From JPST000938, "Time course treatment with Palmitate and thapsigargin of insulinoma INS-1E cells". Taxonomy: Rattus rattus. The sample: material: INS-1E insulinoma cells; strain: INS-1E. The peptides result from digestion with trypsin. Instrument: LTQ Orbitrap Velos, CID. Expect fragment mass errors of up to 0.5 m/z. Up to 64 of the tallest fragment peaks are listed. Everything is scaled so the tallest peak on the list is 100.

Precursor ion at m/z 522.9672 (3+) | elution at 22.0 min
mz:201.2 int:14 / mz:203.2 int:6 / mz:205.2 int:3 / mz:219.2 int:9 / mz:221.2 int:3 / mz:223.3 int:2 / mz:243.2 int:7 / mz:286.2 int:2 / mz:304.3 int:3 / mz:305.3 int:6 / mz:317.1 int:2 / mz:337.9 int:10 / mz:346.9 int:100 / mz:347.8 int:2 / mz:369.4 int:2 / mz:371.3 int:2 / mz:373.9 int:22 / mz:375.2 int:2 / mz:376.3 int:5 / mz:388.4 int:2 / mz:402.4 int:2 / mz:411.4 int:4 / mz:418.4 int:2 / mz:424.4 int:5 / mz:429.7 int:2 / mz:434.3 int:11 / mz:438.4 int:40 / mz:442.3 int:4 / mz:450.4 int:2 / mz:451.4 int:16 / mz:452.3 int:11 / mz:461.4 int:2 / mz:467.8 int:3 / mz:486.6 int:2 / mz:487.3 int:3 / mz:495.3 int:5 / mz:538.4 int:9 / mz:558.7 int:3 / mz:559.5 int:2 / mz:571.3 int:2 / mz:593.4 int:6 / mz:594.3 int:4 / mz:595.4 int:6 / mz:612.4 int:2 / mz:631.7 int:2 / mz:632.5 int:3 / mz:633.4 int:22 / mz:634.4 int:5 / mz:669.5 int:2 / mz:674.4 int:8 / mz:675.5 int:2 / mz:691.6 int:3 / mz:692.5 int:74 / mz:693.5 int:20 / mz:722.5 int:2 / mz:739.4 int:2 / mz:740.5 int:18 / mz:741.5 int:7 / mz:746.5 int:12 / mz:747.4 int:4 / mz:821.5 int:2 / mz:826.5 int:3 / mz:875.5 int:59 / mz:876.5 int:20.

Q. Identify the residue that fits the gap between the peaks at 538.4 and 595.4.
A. The two peaks differ by 57.0; this matches glycine (G), residue mass 57.0.

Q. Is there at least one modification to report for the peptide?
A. Reportable modification: yes; an iTRAQ 8-plex tag on the N-terminus and an iTRAQ 8-plex tag on K9.

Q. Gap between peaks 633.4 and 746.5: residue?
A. The difference is 113.1, which corresponds to leucine or isoleucine (L/I), residue mass 113.1.

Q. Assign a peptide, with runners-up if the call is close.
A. (itraq8)-EAQLEPGSK(itraq8)
Confidence in the match: 0.99
Next best: nothing close

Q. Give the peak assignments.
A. 337.9: y_4-H2O^2+, 346.9: y_4^2+, 373.9: b_4^2+, 411.4: y_5^2+, 434.3: b_1, 438.4: b_5^2+, 451.4: y_1, 467.8: y_6^2+, 538.4: y_2, 595.4: y_3, 633.4: b_3, 634.4: b_3 isotope, 674.4: y_4-H2O, 675.5: y_4-H2O isotope, 692.5: y_4, 693.5: y_4 isotope, 746.5: b_4, 747.4: b_4 isotope, 821.5: y_5, 875.5: b_5, 876.5: b_5 isotope

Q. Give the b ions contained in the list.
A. b1, b3, b4 and b5.

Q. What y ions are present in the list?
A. y1, y2, y3, y4, y5 and y6.

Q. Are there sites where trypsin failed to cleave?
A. No.

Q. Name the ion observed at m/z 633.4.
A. The ion observed at m/z 633.4 is b_3. It represents the first 3 residues (EAQ), charge 1+.